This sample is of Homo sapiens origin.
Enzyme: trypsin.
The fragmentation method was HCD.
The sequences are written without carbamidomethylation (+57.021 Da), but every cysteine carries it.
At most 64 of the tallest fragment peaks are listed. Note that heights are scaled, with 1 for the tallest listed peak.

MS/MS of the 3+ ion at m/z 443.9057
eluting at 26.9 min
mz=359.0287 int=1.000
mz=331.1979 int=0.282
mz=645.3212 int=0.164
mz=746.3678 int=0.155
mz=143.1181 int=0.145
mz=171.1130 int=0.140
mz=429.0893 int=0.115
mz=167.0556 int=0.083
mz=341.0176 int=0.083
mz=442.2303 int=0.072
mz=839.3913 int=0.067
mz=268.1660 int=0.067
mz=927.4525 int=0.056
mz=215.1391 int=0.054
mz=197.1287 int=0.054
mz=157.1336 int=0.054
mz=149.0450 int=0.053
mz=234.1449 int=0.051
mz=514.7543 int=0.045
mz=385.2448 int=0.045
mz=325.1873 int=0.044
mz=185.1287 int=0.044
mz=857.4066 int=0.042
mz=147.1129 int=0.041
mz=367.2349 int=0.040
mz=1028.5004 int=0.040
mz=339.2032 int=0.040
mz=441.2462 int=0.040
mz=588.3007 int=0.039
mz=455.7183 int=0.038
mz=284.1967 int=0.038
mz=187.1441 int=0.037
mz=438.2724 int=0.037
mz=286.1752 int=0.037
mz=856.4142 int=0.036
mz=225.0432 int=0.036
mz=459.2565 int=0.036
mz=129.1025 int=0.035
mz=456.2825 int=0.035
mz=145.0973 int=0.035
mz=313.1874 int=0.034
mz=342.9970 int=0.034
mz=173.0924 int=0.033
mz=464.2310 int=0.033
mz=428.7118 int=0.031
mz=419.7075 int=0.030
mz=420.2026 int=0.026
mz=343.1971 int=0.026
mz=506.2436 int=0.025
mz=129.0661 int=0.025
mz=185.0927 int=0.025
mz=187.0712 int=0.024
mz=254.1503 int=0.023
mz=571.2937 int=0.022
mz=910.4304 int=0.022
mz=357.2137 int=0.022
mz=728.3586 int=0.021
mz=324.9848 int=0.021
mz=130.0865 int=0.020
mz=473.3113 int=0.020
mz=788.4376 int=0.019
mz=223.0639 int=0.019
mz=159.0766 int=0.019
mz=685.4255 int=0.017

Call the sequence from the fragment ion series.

The neutral mass is 1328.695 Da for the 3+ precursor at m/z 443.9057.

The y series is read from the C-terminus and starts from water plus a proton (19.018):
y1 147.1129: +128.0951 = K
y2 234.1449: +87.0320 = S
y3 331.1979: +97.0530 = P
y4 459.2565: +128.0586 = Q
y5 588.3007: +129.0442 = E
y6 645.3212: +57.0205 = G
y7 746.3678: +101.0466 = T
Remainder from the last y ion to MH+: 583.33 = a stretch of undetermined residues

b series (read from the N-terminus; start 1.007, a proton):
b2 171.1130: +170.1057 = a gap (could be A + V, or G + L/I, in either order)
b3 284.1967: +113.0837 = L/I
b4 385.2448: +101.0481 = T
b5 456.2825: +71.0377 = A

Joining the ladders at b 456.2825 and y 746.3678: 128.06 = Q

Result: <170.1057>LTAQTGEQPSK, incomplete where a mass is shown. I and L are not distinguished.

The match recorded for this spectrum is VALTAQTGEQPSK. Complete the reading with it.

VA accounts for the 170.1057 gap (calc. 170.106).
The peptide's calculated mass is 1328.694 Da.

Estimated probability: 0.99
Annotated peaks: [(129.10, "y1-H2O"), (130.09, "y1-NH3"), (143.12, "a2"), (145.10, "internal TA-CO"), (147.11, "y1"), (157.13, "internal AL-CO"), (159.08, "internal TG"), (171.11, "b2"), (173.09, "internal TA"), (185.09, "internal PS"), (185.13, "internal AL"), (187.07, "internal GE"), (187.14, "internal LT-CO"), (197.13, "internal LT-H2O"), (215.14, "internal LT"), (234.14, "y2"), (268.17, "internal ALT-H2O"), (284.20, "b3"), (286.18, "internal ALT"), (313.19, "y3-H2O"), (331.20, "y3"), (357.21, "internal ALTA"), (367.23, "b4-H2O"), (385.24, "b4"), (428.71, "y8-H2O²⁺"), (438.27, "b5-H2O"), (441.25, "y4-H2O"), (442.23, "y4-NH3"), (456.28, "b5"), (459.26, "y4"), (464.23, "y9-H2O²⁺"), (514.75, "y10-H2O²⁺"), (571.29, "y11-H2O²⁺"), (588.30, "y5"), (645.32, "y6"), (728.36, "y7-H2O"), (746.37, "y7"), (856.41, "y8-H2O"), (857.41, "y8-NH3"), (927.45, "y9-H2O"), (1028.50, "y10-H2O")]